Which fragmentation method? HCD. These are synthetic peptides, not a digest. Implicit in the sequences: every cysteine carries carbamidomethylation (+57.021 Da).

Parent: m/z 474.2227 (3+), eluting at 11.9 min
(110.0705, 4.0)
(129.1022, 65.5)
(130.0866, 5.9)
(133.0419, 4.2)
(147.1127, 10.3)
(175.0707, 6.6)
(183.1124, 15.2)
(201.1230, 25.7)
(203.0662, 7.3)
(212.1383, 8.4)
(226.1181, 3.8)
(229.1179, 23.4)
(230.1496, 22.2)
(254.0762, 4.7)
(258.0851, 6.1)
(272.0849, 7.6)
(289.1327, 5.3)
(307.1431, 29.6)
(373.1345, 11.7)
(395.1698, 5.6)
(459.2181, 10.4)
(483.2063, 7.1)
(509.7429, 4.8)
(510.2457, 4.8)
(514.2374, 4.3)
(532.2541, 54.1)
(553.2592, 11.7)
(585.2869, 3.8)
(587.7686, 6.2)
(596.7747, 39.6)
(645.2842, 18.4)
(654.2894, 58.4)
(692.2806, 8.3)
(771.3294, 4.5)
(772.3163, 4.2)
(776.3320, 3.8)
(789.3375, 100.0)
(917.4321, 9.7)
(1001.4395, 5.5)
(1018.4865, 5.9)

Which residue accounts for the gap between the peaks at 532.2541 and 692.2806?
The spacing comes out at 160.0265. That corresponds to cysteine (C) with carbamidomethylation, residue mass 160.0306.

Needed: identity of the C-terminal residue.
That is lysine (K).

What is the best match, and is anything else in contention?
IDSSTKPCPQCK [99%]

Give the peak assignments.
147.1127 (y1+) | 307.1431 (y2+) | 532.2541 (y4+) | 692.2806 (y5+) | 789.3375 (y6+) | 395.1698 (y6++) | 917.4321 (y7+) | 459.2181 (y7++) | 1018.4865 (y8+) | 509.7429 (y8++) | 553.2592 (y9++) | 596.7747 (y10++) | 654.2894 (y11++) | 229.1179 (b2+) | 129.1022 (y1-H2O+) | 130.0866 (y1-NH3+) | 289.1327 (y2-H2O+) | 772.3163 (y6-NH3+) | 587.7686 (y10-H2O++) | 645.2842 (y11-H2O++) | 201.1230 (a2+) | 175.0707 (int SS) | 203.0662 (int DS) | 212.1383 (int TK-H2O) | 226.1181 (int PQ) | 230.1496 (int TK) | 133.0419 (imm. C(cam)) | 510.2457 (y8++ 13C)

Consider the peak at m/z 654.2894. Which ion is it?
Peak m/z 654.2894 -> y11++: the last 11 residues (DSSTKPCPQCK), charge 2+.

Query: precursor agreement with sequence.
Error in ppm: -1.7 (calculated m/z 474.2235).

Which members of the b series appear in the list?
b2.